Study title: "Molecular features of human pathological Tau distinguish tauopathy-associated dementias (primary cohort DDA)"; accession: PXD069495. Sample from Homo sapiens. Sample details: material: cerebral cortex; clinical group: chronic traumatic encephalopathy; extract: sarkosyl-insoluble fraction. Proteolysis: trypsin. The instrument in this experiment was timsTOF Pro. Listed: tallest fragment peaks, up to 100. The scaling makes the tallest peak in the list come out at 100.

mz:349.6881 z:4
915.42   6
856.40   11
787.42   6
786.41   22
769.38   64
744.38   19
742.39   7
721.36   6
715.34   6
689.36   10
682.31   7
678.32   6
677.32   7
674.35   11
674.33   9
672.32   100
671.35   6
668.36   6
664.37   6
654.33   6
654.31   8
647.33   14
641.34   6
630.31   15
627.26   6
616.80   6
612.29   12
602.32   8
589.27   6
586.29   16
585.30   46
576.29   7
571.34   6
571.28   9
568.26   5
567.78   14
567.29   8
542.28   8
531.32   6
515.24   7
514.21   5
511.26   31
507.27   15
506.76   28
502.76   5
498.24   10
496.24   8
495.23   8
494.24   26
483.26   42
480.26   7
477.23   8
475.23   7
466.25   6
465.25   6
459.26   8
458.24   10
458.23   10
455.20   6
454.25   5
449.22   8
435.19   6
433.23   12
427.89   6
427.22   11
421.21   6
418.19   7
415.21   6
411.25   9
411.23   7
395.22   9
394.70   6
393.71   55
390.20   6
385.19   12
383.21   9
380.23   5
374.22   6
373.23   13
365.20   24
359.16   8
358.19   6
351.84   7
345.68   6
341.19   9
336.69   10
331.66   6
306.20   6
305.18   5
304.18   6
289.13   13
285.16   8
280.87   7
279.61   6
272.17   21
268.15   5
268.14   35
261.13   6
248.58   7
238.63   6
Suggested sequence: VQRPEPSC[+71.0371]RPR
Conf.: near certain
Calculated mass: 1394.7201 Da
Backbone bonds with an ion: 7 of 10
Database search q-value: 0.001
Protein match: Microtubule-associated protein 6 (MAP6, Q96JE9)
Measured neutral mass: 1394.723 Da
Stretches of unproven order: V1-Q2, C8-R9, P10-R11
Fragment assignments: {"y(2)": 272.17, "b(6)-NH3++": 345.68, "int. RPE-H2O": 365.20, "int. RPE": 383.21, "y(6)-NH3++": 385.19, "y(9)+++": 390.20, "y(6)++": 393.71, "y(3)-NH3": 411.25, "int. SC[+71.0371]R": 418.19, "y(7)-H2O++": 449.22, "y(7)++": 458.23, "y(8)++": 506.76, "int. QRPE": 511.26, "y(9)-NH3++": 576.29, "y(4)-NH3": 585.30, "y(4)": 602.32, "y(5)-H2O": 671.35, "y(5)-NH3": 672.32, "y(5)": 689.36, "y(6)-NH3": 769.38, "y(6)": 786.41}